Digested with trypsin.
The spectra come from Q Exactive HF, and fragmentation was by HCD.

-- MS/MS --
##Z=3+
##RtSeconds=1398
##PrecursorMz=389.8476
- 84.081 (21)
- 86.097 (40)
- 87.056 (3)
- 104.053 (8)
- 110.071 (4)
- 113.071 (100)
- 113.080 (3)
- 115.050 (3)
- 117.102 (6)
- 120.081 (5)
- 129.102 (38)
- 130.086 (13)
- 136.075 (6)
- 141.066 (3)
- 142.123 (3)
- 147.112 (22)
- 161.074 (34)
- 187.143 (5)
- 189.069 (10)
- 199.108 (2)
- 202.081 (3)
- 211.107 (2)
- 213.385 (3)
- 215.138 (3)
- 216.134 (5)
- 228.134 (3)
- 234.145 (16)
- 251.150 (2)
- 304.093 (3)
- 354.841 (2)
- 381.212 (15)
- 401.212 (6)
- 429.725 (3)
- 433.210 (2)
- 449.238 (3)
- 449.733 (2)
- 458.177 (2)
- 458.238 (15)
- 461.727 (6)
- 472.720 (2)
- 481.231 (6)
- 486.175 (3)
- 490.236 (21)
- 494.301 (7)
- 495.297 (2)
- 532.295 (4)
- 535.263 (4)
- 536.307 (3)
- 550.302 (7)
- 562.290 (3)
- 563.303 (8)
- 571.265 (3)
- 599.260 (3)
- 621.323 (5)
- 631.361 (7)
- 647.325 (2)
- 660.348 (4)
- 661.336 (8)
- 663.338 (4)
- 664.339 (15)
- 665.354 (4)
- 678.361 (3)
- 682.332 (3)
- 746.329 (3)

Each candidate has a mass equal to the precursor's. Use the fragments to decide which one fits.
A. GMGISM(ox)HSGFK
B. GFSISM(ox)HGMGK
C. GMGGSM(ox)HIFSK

(C)

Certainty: confident, 99%
Peak annotations:
84.081	imm K-NH3
86.097	imm L/I
104.053	imm M
110.071	imm H
120.081	imm F
129.102	y1-H2O
130.086	y1-NH3
147.112	y1
161.074	a2
189.069	b2
202.081	GGS internal
216.134	y2-H2O
234.145	y2
381.212	y3
401.212	y7-CH4SO^2
429.725	y8-CH4SO^2
433.210	y7^2
458.238	y9-CH4SO^2
461.727	y8^2
481.231	y9-H2O^2
490.236	y9^2
494.301	y4
631.361	y5